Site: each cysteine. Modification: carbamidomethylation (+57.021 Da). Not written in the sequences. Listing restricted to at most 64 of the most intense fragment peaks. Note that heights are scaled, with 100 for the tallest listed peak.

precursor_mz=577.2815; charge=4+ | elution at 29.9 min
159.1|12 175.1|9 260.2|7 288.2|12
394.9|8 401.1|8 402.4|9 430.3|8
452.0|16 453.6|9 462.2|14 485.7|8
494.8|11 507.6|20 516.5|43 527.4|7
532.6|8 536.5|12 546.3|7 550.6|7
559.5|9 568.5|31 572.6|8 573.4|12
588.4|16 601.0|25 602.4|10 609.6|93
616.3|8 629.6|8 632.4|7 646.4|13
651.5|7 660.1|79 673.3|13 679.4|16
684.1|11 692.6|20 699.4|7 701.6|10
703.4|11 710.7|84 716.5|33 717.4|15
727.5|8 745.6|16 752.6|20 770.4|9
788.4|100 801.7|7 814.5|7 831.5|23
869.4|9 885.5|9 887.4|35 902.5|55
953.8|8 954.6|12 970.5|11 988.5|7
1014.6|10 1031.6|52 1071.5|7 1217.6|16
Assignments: 159.1 is W immonium, 175.1 is y1, 394.9 is b8++, 402.4 is y3, 452.0 is y7++, 485.7 is b10-H2O++, 494.8 is b10++, 516.5 is y8++, 588.4 is y4, 609.6 is y9++, 660.1 is y10++, 673.3 is b7, 699.4 is y5-H2O, 701.6 is y11-H2O++, 710.7 is y11++, 717.4 is y5, 770.4 is b8-H2O, 788.4 is b8, 814.5 is y6-NH3, 831.5 is y6, 869.4 is b9-H2O, 885.5 is y7-NH3, 887.4 is b9, 902.5 is y7, 970.5 is b10-H2O, 988.5 is b10, 1014.6 is y8-NH3, 1031.6 is y8, 1071.5 is b11-H2O, 1217.6 is y9
Assignment: AAEKTGDDVTTWEANEWVKR (prob. 99%)
Molecular formula: C100H152N28O35; Error: -0.3 ppm; Cleavages seen: 12 of 19

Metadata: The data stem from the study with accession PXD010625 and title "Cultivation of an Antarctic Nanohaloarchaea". The sample: run type: fraction series; organism: Candidatus Nanohaloarchaeum antarcticus with Halorubrum lacusprofundi (enrichment co-culture); material: cells (whole cell protein extract); extract: SDS-PAGE gel slice, in-gel trypsin digest; fraction: gel slice below 52 kDa. The peptides come from proteins digested with trypsin. Which instrument? Orbitrap Fusion Lumos. MS2 resolution: low (0.5 m/z tolerance).